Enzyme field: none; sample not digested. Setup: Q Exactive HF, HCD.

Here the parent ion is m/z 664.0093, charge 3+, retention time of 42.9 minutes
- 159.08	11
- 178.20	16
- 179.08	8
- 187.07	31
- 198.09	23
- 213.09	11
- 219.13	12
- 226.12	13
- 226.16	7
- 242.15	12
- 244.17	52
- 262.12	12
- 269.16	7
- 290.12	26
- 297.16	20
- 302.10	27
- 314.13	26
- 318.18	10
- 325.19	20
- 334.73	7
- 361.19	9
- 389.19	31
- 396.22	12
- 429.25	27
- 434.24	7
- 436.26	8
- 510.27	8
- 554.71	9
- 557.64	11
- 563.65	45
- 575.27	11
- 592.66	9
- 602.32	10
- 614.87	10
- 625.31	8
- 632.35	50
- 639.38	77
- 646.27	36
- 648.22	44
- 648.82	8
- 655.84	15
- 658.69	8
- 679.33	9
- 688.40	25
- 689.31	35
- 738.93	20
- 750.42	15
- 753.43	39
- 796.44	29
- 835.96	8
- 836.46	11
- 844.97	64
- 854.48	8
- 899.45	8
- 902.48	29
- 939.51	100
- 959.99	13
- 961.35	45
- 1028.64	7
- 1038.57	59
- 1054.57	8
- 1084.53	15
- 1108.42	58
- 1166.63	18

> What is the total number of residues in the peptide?
The peptide is 18 residues long.

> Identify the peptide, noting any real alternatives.
ADDPDTFAELKVKEIKNG
P(correct): 99%
Other contenders: -

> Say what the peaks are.
159.08 is a2; 187.07 is b2; 302.10 is b3; 314.13 is int PDT; 318.18 is y3; 563.65 is y15^3; 614.87 is y11^2; 688.40 is y6; 738.93 is y13^2; 796.44 is y14^2; 835.96 is y15-H2O^2; 836.46 is y15-NH3^2; 844.97 is y15^2; 902.48 is y16^2; 959.99 is y17^2; 1028.64 is y9